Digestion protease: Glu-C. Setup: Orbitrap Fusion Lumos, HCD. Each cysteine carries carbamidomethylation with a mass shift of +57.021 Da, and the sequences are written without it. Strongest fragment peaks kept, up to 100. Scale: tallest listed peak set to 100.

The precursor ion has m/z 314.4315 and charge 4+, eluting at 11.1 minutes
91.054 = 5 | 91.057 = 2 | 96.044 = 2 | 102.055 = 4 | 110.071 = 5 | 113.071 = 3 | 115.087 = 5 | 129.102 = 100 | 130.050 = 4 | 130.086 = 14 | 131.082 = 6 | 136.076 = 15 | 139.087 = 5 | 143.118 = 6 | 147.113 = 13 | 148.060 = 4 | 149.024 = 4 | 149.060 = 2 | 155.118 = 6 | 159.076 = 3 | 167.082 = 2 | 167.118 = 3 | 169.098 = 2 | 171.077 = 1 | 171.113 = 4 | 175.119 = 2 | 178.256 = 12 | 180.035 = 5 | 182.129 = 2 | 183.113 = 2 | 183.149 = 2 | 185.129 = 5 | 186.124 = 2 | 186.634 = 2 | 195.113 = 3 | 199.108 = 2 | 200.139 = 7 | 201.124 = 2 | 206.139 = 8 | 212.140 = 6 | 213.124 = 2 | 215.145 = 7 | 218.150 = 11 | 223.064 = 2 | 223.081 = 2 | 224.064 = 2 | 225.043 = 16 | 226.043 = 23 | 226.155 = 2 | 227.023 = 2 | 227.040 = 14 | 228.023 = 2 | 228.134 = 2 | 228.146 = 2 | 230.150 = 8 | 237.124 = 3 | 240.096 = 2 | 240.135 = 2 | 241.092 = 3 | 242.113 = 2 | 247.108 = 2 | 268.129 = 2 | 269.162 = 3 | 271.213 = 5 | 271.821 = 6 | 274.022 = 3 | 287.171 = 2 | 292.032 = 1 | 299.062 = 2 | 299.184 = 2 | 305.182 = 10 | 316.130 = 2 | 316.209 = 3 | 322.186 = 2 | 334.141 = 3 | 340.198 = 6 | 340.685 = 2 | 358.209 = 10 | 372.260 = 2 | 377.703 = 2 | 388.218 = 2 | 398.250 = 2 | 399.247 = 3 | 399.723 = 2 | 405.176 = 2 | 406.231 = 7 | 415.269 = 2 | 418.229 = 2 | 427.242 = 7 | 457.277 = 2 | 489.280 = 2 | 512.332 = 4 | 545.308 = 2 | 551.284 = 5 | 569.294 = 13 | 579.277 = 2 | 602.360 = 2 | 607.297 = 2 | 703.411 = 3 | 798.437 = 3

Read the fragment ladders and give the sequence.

The precursor m/z of 314.4315 at charge 4+ translates to a neutral mass of 1253.697 Da.

y series, reading in from the C-terminus, initial value water plus a proton (19.018):
y1 147.113: +128.095 = K
y2 218.150: +71.037 = A
y3 305.182: +87.032 = S
y4 406.231: +101.049 = T
y5 569.294: +163.063 = Y
y7 798.437: +229.143 = possibly K + T
From the final y ion to the whole peptide (MH+): 456.27 = an unread stretch

b-ion series, N-terminus onward, starting at 1.007 (a proton):
b2 159.076: +158.069 = possibly A + S, or G + T
b3 287.171: +128.095 = K
b4 358.209: +71.038 = A
b5 457.277: +99.068 = V

Putting the steps together: {158.069}KAV{229.143}YTSAK. This is not a full sequence.

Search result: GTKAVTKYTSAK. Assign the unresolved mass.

The gap of 158.069 is GT, calculated 158.069.
The gap of 229.143 is TK, calculated 229.143.
The whole peptide comes to 1253.698 Da, against 1253.697 measured.

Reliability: very strong
Labelled peaks:
mz,ion
129.102,y1-H2O
130.086,y1-NH3
131.082,a2
136.076,immonium Y
147.113,y1
159.076,b2
200.139,y2-H2O
201.124,y2-NH3
218.150,y2
269.162,b3-H2O
287.171,b3
305.182,y3
340.198,b4-H2O
340.685,y6-NH3^2
358.209,b4
388.218,y4-H2O
399.723,y7^2
406.231,y4
457.277,b5
551.284,y5-H2O
569.294,y5
798.437,y7